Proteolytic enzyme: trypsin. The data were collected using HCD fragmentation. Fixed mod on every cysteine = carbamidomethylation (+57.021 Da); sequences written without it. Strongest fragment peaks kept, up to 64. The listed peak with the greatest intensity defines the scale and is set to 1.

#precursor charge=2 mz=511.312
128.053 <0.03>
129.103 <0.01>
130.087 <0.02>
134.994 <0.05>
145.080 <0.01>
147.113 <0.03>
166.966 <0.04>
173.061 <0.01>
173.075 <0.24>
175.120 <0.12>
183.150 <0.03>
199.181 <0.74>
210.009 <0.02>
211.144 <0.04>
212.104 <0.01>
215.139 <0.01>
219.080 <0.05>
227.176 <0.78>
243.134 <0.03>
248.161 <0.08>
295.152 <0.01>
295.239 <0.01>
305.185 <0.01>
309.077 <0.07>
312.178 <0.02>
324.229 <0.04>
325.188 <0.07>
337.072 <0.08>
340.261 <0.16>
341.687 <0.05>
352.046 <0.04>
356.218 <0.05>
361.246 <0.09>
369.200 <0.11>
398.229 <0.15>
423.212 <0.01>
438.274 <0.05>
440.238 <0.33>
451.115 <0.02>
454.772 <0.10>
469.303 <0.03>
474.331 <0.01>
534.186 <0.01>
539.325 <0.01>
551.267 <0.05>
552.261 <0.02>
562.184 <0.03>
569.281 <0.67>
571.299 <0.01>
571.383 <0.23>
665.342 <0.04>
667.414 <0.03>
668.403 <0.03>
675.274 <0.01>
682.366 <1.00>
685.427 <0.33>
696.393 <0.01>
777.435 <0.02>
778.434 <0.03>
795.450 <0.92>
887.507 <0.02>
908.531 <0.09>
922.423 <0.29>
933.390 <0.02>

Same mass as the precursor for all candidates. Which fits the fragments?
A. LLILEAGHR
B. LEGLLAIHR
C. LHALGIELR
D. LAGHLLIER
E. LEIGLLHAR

Candidate A: LLILEAGHR. Number of matched b and y ions: 13 for A, 5 for B, 3 for C, 3 for D and 5 for E.

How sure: 99%
Fragment matches:
* 175.120 = y1
* 199.181 = a2
* 215.139 = int(LE-28)
* 227.176 = b2
* 243.134 = int(LE)
* 295.152 = y2-17
* 312.178 = y2
* 340.261 = b3
* 341.687 = y6^2
* 356.218 = int(ILE)
* 369.200 = y3
* 398.229 = y7^2
* 423.212 = y4-17
* 440.238 = y4
* 454.772 = y8^2
* 469.303 = int(LILE)
* 551.267 = y5-18
* 569.281 = y5
* 665.342 = y6-17
* 682.366 = y6
* 777.435 = y7-18
* 795.450 = y7
* 908.531 = y8